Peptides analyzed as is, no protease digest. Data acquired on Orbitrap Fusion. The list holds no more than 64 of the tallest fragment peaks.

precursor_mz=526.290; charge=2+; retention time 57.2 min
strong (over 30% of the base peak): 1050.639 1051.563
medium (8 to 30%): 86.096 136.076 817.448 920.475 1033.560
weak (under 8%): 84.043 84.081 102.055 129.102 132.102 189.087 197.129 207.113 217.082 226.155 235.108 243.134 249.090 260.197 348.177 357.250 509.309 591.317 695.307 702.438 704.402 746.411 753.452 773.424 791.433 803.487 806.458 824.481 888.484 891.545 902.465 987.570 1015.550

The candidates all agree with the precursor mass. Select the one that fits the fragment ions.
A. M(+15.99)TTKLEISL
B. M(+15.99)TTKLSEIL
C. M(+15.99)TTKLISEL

Answer: C
How many b and y ions match? 6 for A, 6 for B and 9 for C.

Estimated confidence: almost certain
Marked peaks:
- 84.043: E-H2O immonium
- 84.081: K-NH3 immonium
- 86.096: L/I immonium
- 102.055: E immonium
- 132.102: y1
- 243.134: y2-H2O
- 249.090: b2
- 348.177: y3
- 591.317: b5
- 702.438: y6
- 704.402: b6
- 773.424: b7-H2O
- 791.433: b7
- 803.487: y7
- 902.465: b8-H2O
- 920.475: b8
Apparently also in the isolation window: YAAEM(+15.99)IPKL/2 at m/z 526.28, with b2 235.108, y2 260.197, y3 357.250, b6 695.307, y6 746.411, y7 817.448, y8 888.484